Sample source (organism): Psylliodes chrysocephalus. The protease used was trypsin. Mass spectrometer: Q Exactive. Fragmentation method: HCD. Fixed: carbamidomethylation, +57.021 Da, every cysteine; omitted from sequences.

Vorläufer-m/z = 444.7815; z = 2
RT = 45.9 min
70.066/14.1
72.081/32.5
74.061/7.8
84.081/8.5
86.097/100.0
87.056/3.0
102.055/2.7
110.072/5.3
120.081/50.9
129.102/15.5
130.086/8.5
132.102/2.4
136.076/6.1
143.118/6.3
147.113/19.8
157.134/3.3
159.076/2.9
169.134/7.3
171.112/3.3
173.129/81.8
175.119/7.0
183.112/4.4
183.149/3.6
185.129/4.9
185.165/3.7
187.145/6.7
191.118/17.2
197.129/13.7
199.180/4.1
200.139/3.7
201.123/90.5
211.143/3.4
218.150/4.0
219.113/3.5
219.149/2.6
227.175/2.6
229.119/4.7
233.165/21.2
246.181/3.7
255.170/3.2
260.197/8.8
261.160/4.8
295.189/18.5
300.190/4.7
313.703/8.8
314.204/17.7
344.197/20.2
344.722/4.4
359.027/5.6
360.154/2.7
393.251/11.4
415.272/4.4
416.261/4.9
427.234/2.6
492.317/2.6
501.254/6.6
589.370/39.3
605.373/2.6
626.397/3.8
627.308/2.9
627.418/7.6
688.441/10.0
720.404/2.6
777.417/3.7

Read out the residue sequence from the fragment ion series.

The precursor m/z of 444.7815 at charge 2+ translates to a neutral mass of 887.548 Da.

Start at 19.018 (water plus a proton) and follow the y series from the C-terminus:
y1 147.113: +128.095 = K
y2 246.181: +99.068 = V
y3 393.251: +147.070 = F
y4 492.317: +99.066 = V
y5 589.370: +97.053 = P
y6 688.441: +99.071 = V
Beyond the last y ion, up to the whole peptide (MH+): 200.11 = possibly L/I + S, or T + V

b ladder from the N-terminus, baseline proton = 1.007:
b2 201.123: +200.116 = possibly L/I + S, or T + V
b3 300.190: +99.067 = V

Putting the steps together: <gap 200.116>VPVFVK. This is not a full sequence.

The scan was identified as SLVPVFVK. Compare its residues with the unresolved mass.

- SL: calculated 200.116, observed 200.116
Total: 887.548 Da calculated, 887.548 Da from the precursor.

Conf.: very strong
Ions assigned:
imm(P): 70.066
imm(V): 72.081
imm(K-NH3): 84.081
imm(L/I): 86.097
imm(F): 120.081
y1-H2O: 129.102
y1-NH3: 130.086
y1: 147.113
VP-CO internal: 169.134
a2: 173.129
b2-H2O: 183.112
VP internal: 197.129
b2: 201.123
y2: 246.181
y5(2+): 295.189
b3: 300.190
PVF internal: 344.197
y6(2+): 344.722
y3: 393.251
y4: 492.317
y5: 589.370
y6: 688.441